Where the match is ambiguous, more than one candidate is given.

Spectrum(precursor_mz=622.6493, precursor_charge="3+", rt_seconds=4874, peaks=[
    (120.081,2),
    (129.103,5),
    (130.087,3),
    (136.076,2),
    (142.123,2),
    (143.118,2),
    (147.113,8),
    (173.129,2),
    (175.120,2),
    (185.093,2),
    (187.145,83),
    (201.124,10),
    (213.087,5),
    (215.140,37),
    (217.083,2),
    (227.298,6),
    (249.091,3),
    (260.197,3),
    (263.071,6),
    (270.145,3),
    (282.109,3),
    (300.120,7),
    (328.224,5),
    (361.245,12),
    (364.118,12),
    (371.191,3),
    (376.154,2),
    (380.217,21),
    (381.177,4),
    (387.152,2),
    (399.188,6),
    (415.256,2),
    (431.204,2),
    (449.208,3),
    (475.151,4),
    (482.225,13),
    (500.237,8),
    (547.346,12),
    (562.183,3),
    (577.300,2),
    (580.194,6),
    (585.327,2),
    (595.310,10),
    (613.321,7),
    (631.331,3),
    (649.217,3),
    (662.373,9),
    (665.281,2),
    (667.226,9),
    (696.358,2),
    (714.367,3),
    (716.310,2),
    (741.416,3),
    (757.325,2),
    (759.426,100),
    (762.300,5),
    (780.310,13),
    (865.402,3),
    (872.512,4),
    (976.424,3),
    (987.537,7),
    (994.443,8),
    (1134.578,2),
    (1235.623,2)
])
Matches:
  TILSSETM(ox)DIPDSVTIK | near certain
Mods: oxidation on M8 | Mass error: -4.2 ppm | Intensity explained: 78% | Backbone bonds with an ion: 13 of 16 | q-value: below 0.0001 | Precursor neutral mass: 1864.926 Da | Order not shown by the fragments: T1-I2, S5-E6, S13-V14
Ions assigned: {"129.10": "y1-H2O", "130.09": "y1-NH3", "147.11": "y1", "173.13": "int. LS-CO", "185.09": "int. PD-CO", "187.15": "a2", "201.12": "int. LS", "213.09": "int. PD", "215.14": "b2", "217.08": "int. SE", "249.09": "int. TM(ox)", "260.20": "y2", "263.07": "int. M(ox)D", "282.11": "int. PDS-H2O", "300.12": "int. PDS", "328.22": "b3", "361.25": "y3", "364.12": "int. TM(ox)D", "376.15": "int. M(ox)DI", "380.22": "y7²⁺", "399.19": "int. PDSV", "415.26": "b4", "500.24": "int. PDSVT", "547.35": "y5", "613.32": "b6-H2O", "631.33": "b6", "662.37": "y6", "714.37": "b7-H2O", "741.42": "y7-H2O", "759.43": "y7", "872.51": "y8", "976.42": "b9-H2O", "987.54": "y9", "994.44": "b9", "1134.58": "y10", "1235.62": "y11"}

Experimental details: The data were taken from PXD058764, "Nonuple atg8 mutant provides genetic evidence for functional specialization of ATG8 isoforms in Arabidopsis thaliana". Source species: Arabidopsis thaliana. The protease here was trypsin. Instrument = Orbitrap Exploris 480; fragmentation = HCD.